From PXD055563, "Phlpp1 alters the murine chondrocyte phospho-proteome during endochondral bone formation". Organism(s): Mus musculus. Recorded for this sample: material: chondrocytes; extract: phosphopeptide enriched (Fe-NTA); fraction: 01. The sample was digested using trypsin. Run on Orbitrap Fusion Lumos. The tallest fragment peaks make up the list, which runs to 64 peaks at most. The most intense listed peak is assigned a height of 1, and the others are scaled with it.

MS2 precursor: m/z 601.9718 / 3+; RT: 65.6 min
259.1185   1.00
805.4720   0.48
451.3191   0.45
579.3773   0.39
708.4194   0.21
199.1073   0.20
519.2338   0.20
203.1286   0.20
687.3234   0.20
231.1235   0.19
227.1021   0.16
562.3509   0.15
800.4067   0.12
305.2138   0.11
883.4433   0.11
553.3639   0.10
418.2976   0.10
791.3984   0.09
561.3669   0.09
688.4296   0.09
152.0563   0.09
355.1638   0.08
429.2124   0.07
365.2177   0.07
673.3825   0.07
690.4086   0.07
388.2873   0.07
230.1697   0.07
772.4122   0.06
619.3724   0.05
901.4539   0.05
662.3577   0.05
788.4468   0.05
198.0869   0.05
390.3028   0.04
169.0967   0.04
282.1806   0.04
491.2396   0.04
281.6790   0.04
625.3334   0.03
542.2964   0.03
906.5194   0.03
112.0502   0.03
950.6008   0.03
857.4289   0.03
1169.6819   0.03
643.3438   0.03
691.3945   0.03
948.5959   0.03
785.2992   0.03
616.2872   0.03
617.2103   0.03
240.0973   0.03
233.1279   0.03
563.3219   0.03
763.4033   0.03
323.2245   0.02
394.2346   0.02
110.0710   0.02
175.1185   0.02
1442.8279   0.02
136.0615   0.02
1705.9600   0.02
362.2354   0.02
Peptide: [+42.0106]-PHPYPALT[+79.9663]PEQK[+304.2071], 0.85
PTMs: acetylation on the N-terminus, phosphorylation on T8 and a TMTpro tag on K12
Theoretical neutral mass: 1802.8929 Da
Mass error: +0.4 ppm
Share of listed intensity explained: 69%
Bonds covered: 4 of 11
Protein's organism: Mus musculus
Order not fixed by the main ion series: P1-T8
Fragment annotation:
- 110.0710: immonium H
- 169.0967: int(PA)
- 199.1073: int(PE-CO)
- 227.1021: int(PE)
- 259.1185: b(2)-H2O
- 281.6790: y(2)-NH3^2+
- 282.1806: int(PAL)
- 305.2138: whole tag
- 355.1638: int(PEQ)
- 394.2346: y(4)-H2O^2+
- 429.2124: int(PYPA)
- 451.3191: y(1)
- 519.2338: b(4)-H2O
- 542.2964: int(PYPAL)
- 561.3669: y(2)-H2O
- 562.3509: y(2)-NH3
- 579.3773: y(2)
- 616.2872: b(5)-H2O
- 625.3334: y(8)-H2O^2+
- 687.3234: b(6)-H2O
- 690.4086: y(3)-H2O
- 691.3945: y(3)-NH3
- 708.4194: y(3)
- 788.4468: y(4)-NH3
- 800.4067: b(7)-H2O
- 805.4720: y(4)
- 901.4539: b(8)-H3PO4
- 1169.6819: y(8)-H3PO4